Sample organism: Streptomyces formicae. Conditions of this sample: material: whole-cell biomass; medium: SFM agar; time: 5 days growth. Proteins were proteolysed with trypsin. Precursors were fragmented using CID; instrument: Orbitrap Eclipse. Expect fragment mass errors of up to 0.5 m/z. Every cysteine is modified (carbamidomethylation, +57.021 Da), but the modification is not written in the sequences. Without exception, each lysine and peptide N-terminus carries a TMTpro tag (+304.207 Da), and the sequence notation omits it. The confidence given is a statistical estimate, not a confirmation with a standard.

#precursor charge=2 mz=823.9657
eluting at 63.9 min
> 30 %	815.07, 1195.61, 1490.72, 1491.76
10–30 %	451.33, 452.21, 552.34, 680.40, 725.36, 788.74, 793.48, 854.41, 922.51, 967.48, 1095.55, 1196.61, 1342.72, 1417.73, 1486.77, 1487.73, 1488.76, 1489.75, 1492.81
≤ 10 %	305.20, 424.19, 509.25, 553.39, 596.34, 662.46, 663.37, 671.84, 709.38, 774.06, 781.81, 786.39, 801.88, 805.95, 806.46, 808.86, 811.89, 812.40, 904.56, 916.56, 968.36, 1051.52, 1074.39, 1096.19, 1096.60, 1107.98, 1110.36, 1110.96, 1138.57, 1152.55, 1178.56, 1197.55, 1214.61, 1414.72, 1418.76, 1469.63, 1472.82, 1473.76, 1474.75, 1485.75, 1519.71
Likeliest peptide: FGSEELQTK
How sure: very high
Modifications: only the fixed ones
Chemical formula: C61[13C]14H121N13[15N]4O23
Monoisotopic mass: 1645.9172 Da
Precursor error: -0.2 ppm
Share of listed intensity explained: 44%
Bonds covered: 8 of 8
Protein's organism: Streptomyces formicae
Neutral mass: 1645.917 Da
Termini: one end was not made by the enzyme
Stretches of unproven order: none
Peak assignments: precursor-H2O(2+) (815.07); y8 (1195.61); b7 (1095.55); y2 (552.34); b6 (967.48); b5 (854.41); b8 (1196.61); y4 (793.48); y1 (451.33); y3 (680.40); b1 (452.21); b4 (725.36); y5 (922.51); y7 (1138.57); y3-NH3 (663.37); y6 (1051.52); b3 (596.34); a1 (424.19); b6 13C (968.36); b2 (509.25); y3-H2O (662.46); b8 13C (1197.55); y2 13C (553.39); y5-H2O (904.56)